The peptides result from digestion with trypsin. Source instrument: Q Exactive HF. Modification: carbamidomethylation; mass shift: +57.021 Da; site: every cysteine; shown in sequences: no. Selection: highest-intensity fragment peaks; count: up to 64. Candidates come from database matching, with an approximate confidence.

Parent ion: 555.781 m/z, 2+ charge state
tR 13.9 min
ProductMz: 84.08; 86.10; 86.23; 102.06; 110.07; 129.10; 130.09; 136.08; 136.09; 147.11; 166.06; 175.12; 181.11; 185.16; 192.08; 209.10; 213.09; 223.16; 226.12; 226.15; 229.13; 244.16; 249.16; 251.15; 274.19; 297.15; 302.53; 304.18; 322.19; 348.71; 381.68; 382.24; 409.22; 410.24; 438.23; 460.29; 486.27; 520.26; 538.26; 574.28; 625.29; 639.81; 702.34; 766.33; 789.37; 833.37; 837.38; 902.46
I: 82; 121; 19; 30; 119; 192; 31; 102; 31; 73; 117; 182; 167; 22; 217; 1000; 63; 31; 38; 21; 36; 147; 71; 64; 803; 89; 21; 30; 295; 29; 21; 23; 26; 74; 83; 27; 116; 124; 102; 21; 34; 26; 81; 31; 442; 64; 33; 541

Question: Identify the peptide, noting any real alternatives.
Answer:
  AHLSSEPDVR [0.99]

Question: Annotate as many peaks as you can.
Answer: 175.12 [y1], 274.19 [y2], 486.27 [y4], 702.34 [y6], 789.37 [y7], 902.46 [y8], 520.26 [y9++], 209.10 [b2], 322.19 [b3], 409.22 [b4], 625.29 [b6], 837.38 [b8], 304.18 [b3-H2O], 181.11 [a2], 213.09 [PD internal], 223.16 [HL-CO internal], 251.15 [HL internal], 86.10 [Imm-L/I], 102.06 [Imm-E], 110.07 [Imm-H]